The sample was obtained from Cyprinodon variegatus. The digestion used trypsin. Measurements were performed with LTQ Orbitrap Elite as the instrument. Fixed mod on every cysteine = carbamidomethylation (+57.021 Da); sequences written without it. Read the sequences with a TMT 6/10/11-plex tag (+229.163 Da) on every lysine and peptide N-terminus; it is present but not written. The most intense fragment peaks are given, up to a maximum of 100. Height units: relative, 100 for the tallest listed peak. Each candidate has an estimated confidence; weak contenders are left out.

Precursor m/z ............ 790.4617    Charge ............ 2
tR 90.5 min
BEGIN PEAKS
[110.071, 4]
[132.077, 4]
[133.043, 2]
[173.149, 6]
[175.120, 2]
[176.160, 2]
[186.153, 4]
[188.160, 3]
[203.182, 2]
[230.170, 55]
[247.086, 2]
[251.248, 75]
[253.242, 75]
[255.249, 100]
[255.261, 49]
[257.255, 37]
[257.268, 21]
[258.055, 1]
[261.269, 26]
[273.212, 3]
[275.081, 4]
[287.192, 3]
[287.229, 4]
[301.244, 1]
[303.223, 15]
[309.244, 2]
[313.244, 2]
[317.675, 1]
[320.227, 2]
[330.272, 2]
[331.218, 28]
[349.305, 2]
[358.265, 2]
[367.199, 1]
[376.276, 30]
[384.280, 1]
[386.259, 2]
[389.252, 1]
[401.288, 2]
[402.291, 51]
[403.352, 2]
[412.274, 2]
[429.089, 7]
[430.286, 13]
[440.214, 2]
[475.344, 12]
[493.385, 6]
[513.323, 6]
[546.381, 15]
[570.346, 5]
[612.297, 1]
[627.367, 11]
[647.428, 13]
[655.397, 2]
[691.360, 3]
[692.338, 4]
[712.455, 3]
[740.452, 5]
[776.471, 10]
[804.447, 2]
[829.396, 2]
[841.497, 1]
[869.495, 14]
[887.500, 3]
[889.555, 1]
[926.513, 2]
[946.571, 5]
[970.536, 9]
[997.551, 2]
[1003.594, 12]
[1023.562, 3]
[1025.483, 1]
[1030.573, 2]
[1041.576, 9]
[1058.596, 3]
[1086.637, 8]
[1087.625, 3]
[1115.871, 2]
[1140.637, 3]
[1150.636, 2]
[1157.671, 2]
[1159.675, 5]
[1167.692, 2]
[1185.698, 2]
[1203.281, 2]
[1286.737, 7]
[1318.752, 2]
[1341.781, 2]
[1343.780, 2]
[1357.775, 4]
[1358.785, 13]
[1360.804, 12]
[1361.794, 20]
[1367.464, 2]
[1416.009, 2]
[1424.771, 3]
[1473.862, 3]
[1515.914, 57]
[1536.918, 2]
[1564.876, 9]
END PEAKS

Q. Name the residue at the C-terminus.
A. K, that is, lysine.

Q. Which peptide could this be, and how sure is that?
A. TVM[Oxidation]GGLETAVK
Match confidence: 0.99

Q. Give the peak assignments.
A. {"intact tag": 230.170, "a1": 303.223, "b1": 331.218, "y1-H2O": 358.265, "y1": 376.276, "a2": 402.291, "b2-H2O": 412.274, "b2": 430.286, "y2": 475.344, "b3-CH4SO": 513.323, "y3": 546.381, "b4-CH4SO": 570.346, "b5-CH4SO": 627.367, "y4": 647.428, "b5": 691.360, "b6-CH4SO": 740.452, "y5": 776.471, "b6": 804.447, "b7-CH4SO": 869.495, "y6": 889.555, "y7": 946.571, "b8-CH4SO": 970.536, "y8": 1003.594, "b9-CH4SO": 1041.576, "y9-CH4SO": 1086.637, "y9": 1150.636, "y10-CH4SO": 1185.698}

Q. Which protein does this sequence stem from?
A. Hemoglobin subunit epsilon 1 (A0A3Q2GKV3), residues 67 to 77 (shared; other genes: 1).

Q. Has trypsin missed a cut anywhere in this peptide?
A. None present.